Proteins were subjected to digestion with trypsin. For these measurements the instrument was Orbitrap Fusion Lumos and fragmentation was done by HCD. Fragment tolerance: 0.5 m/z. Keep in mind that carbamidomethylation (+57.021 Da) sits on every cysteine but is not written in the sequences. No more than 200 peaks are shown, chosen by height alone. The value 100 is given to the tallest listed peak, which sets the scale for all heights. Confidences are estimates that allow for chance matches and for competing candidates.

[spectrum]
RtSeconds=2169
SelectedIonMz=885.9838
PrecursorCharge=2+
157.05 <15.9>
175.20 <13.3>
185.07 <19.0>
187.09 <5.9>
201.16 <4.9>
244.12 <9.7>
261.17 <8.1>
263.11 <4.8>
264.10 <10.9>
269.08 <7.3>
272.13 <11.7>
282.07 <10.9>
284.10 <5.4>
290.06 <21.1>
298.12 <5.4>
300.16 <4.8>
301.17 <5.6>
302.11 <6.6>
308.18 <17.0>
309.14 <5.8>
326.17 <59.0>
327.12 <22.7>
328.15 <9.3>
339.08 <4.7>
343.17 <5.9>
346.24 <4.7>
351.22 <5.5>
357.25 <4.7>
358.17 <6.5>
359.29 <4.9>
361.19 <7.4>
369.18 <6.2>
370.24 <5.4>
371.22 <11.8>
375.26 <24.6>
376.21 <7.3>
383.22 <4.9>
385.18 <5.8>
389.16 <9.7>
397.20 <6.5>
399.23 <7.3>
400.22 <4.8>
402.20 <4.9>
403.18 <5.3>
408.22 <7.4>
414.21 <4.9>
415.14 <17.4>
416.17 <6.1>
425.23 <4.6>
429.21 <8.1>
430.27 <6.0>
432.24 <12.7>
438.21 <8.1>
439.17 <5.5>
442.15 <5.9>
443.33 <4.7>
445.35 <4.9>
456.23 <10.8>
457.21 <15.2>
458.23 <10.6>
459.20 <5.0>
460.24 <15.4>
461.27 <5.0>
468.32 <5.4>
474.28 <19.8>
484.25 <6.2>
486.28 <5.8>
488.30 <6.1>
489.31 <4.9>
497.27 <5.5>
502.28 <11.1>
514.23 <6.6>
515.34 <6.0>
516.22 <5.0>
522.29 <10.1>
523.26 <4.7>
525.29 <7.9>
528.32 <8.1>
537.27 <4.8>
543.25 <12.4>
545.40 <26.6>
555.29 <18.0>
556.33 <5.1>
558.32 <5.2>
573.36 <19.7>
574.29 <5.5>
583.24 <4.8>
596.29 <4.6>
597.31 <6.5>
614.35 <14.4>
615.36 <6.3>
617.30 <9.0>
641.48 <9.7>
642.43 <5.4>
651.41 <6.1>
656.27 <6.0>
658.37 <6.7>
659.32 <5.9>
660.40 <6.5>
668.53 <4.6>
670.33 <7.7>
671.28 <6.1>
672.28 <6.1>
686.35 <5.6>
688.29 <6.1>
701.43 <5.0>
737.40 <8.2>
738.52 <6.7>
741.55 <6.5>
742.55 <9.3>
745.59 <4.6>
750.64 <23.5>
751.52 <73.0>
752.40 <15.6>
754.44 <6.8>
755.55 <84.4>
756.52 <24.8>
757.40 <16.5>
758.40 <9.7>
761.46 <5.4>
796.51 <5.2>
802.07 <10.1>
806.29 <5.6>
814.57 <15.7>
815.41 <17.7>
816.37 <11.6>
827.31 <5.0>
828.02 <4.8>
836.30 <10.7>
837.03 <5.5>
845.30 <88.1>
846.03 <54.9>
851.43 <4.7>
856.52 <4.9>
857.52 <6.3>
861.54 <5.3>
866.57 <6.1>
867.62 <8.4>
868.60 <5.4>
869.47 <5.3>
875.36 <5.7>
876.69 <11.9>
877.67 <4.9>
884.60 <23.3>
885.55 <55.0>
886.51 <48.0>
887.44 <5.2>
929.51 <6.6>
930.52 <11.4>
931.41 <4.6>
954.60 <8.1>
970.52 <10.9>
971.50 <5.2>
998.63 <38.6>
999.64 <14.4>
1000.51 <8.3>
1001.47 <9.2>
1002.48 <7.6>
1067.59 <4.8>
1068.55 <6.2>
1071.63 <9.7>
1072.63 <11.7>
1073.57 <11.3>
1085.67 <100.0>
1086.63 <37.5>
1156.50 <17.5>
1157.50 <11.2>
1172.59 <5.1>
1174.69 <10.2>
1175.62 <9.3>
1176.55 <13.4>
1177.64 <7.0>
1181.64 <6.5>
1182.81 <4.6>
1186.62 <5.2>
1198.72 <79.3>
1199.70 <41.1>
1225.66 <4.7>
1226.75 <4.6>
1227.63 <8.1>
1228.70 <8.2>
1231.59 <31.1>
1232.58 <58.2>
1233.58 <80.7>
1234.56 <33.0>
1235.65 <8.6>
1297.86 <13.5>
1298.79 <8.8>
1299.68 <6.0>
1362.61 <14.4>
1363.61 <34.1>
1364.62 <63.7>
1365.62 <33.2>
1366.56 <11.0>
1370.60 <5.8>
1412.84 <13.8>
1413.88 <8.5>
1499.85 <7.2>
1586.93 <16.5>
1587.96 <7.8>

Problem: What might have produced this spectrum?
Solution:
* AISSDVLSNEPIGITVR (0.98)

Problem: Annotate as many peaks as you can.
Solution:
- y1 +R, 175.20
- y3 +TV, 375.26
- y4 +I, 488.30
- y5 +G, 545.40
- y7 +PI, 755.55
- y9 +NE, 998.63
- y10 +S, 1085.67
- y11 +L, 1198.72
- y12 +V, 1297.86
- y13 +D, 1412.84
- y14 +S, 1499.85
- y14^2, 750.64
- y15 +S, 1586.93
- b2 +AI, 185.07
- b3 +S, 272.13
- b4 +S, 359.29
- b5 +D, 474.28
- b6 +V, 573.36
- b7 +L, 686.35
- y3-18, 357.25
- y6-17, 641.48
- y8-18, 866.57
- b5-18, 456.23
- b6-18, 555.29
- y3 13C, 376.21
- b6 13C, 574.29
- y7 13C, 756.52
- y9 13C, 999.64
- y10 13C, 1086.63
- y11 13C, 1199.70
- y12 13C, 1298.79
- y13 13C, 1413.88
- y15 13C, 1587.96

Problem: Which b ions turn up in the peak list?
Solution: b2, b3, b4, b5, b6 and b7.